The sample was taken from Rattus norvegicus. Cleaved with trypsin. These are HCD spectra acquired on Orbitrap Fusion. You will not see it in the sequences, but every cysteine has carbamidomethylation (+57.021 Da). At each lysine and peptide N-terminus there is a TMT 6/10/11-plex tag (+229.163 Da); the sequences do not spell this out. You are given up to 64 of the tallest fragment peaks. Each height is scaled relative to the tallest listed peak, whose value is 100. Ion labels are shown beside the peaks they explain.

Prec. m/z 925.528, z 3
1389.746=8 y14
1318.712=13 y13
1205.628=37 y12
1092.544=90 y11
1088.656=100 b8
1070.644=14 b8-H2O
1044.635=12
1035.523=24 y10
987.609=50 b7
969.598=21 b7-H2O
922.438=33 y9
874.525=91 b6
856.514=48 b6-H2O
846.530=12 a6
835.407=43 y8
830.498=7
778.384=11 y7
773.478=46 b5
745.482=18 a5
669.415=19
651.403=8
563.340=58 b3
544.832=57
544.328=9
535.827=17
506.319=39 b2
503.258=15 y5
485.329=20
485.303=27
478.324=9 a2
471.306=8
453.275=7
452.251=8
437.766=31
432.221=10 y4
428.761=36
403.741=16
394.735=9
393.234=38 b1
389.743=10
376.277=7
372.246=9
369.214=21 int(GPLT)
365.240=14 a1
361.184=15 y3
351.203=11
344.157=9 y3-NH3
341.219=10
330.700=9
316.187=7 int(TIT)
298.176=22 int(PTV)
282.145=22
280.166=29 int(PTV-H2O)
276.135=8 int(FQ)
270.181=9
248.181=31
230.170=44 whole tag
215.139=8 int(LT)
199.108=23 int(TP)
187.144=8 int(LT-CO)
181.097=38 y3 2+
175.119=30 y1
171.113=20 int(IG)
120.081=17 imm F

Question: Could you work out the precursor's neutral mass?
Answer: M = (m/z − 1.00728) × 3 = 2773.562 Da.

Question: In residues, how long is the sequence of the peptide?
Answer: It contains 25 residues.

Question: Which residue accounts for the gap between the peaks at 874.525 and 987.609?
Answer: gap=113.084; residue=leucine or isoleucine (L/I); residue mass=113.084

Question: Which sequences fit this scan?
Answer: YIGPLTITPTVALIGLSGFQAAGER
Assignment confidence: 0.99
Close rivals: none in contention

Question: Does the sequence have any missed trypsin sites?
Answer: None present.